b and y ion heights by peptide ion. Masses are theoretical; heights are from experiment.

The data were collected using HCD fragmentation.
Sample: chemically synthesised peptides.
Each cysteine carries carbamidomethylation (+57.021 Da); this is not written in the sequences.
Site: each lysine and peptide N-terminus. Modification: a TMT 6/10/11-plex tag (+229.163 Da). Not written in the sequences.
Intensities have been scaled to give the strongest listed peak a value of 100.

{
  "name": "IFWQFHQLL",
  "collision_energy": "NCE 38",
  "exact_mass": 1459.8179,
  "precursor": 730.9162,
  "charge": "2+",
  "ms2": [[132.102, 8, "y1"], [245.186, 2, "y2"], [343.254, 22, "b1"], [373.245, 2, "y3"], [490.323, 33, "b2"], [510.303, 6, "y4"], [544.798, 37, "b6^2+"], [608.827, 43, "b7^2+"], [657.372, 2, "y5"], [665.369, 4, "b8^2+"], [676.402, 34, "b3"], [804.461, 100, "b4"], [951.529, 86, "b5"], [1088.588, 9, "b6"]]
}

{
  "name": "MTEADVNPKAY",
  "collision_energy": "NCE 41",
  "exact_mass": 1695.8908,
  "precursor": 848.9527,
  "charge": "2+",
  "ms2": [[361.211, 25, "b1"], [462.258, 14, "b2"], [591.301, 26, "b3"], [610.376, 6, "y3"], [662.338, 13, "b4"], [707.429, 46, "y4"], [722.897, 4, "b9^2+"], [758.416, 2, "b10^2+"], [777.365, 100, "b5"], [821.472, 9, "y5"], [876.433, 21, "b6"], [920.540, 6, "y6"], [990.476, 25, "b7"], [1106.604, 2, "y8"], [1336.695, 2, "y10"]]
}

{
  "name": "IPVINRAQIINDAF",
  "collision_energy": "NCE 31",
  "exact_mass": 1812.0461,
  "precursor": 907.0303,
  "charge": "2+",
  "ms2": [[166.086, 1, "y1"], [237.123, 1, "y2"], [343.254, 100, "b1"], [440.307, 1, "b2"], [539.375, 3, "b3"], [561.353, 3, "b8^2+"], [617.895, 4, "b9^2+"], [652.460, 2, "b4"], [674.437, 6, "b10^2+"], [731.459, 5, "b11^2+"], [735.907, 2, "y13^2+"], [788.972, 44, "b12^2+"], [824.491, 13, "b13^2+"], [1161.601, 2, "y10"], [1274.685, 2, "y11"], [1347.867, 1, "b10"], [1470.806, 43, "y13"]]
}

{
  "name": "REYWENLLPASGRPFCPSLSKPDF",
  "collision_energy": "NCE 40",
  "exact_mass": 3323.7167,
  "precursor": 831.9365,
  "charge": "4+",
  "ms2": [[193.639, 2, "b1^2+"], [258.161, 3, "b2^2+"], [281.113, 2, "y2"], [339.692, 3, "b3^2+"], [378.166, 8, "y3"], [386.271, 4, "b1"], [432.732, 5, "b4^2+"], [497.253, 35, "b5^2+"], [515.314, 3, "b2"], [554.275, 100, "b6^2+"], [610.817, 28, "b7^2+"], [667.359, 8, "b8^2+"], [678.377, 3, "b3"], [735.424, 5, "y4"], [751.404, 1, "b10^2+"], [822.456, 7, "y5"], [864.457, 4, "b4"], [868.953, 2, "y13^2+"], [901.481, 1, "b13^2+"], [912.469, 4, "y14^2+"], [935.540, 3, "y6"], [947.988, 6, "y15^2+"], [993.499, 10, "b5"], [996.514, 36, "y16^2+"], [1022.572, 2, "y7"], [1053.056, 4, "y17^2+"], [1107.542, 28, "b6"], [1119.625, 8, "y8"], [1220.626, 7, "b7"], [1279.655, 2, "y9"], [1295.657, 1, "b20^2+"], [1333.710, 3, "b8"], [1523.777, 2, "y11"]]
}